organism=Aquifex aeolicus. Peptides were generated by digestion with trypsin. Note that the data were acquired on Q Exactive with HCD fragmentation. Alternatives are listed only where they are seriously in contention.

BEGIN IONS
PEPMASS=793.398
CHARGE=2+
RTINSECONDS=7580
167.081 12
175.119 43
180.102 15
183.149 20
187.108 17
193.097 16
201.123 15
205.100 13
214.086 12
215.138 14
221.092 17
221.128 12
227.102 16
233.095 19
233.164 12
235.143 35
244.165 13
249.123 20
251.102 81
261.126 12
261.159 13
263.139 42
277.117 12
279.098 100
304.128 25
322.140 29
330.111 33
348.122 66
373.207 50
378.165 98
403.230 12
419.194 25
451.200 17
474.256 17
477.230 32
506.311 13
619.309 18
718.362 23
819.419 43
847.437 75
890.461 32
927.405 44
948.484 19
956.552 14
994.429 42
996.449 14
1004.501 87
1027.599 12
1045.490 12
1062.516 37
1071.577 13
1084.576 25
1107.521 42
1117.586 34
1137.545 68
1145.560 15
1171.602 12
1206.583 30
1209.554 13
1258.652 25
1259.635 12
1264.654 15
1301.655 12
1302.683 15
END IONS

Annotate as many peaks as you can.
175.119 [y1], 193.097 [a2], 221.092 [b2], 304.128 [b3-H2O], 322.140 [b3], 373.207 [int ATVT], 403.230 [y3], 451.200 [b4-H2O], 619.309 [y5], 819.419 [y7], 890.461 [y8], 1004.501 [y9], 1117.586 [y10], 1264.654 [y11]

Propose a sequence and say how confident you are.
1. GYTFINATVTDIDR [99%]

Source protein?
Flavocytochrome C sulfide dehydrogenase (dhsU, O66598), residues 110 to 123.

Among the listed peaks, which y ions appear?
y1, y3, y5, y7, y8, y9, y10 and y11.

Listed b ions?
b2 and b3.